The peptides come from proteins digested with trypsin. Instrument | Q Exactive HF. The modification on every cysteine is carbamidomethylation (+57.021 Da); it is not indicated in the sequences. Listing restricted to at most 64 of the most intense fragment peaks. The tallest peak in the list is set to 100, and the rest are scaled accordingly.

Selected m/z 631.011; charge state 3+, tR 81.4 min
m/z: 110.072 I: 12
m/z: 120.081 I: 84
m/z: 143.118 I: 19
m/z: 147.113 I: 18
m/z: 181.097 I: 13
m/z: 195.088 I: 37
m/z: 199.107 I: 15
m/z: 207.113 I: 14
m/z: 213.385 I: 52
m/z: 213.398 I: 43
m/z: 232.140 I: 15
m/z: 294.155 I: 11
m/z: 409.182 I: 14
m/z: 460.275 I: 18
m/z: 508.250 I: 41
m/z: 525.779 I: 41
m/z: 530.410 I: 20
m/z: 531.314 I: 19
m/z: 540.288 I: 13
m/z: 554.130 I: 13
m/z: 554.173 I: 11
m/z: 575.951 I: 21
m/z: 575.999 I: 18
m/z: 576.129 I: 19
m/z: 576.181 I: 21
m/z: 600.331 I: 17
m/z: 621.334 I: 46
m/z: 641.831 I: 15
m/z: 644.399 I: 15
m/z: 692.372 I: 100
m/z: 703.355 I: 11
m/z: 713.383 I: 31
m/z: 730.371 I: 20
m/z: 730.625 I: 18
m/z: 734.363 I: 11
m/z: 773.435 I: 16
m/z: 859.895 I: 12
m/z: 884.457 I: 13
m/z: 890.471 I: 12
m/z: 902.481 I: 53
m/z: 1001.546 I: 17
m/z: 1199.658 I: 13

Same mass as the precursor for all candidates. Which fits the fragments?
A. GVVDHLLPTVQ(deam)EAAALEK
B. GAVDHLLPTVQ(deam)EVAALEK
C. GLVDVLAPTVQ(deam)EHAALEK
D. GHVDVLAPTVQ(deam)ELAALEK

(D)
b and y ions matched in the spectrum: 5 for A, 3 for B, 3 for C and 16 for D.

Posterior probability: 99%
Assigned peaks: 147.113 is y1 +K | 460.275 is y4 +ALE | 531.314 is y5 +A | 644.399 is y6 +L | 773.435 is y7 +E | 902.481 is y8 +Q(deam) | 1001.546 is y9 +V | 1199.658 is y11 +PT | 600.331 is y11²⁺ | 195.088 is b2 +GH | 294.155 is b3 +V | 409.182 is b4 +D | 508.250 is b5 +V | 621.334 is b6 +L | 692.372 is b7 +A | 890.471 is b9 +PT | 181.097 is PT-H2O internal | 199.107 is PT internal | 110.072 is imm H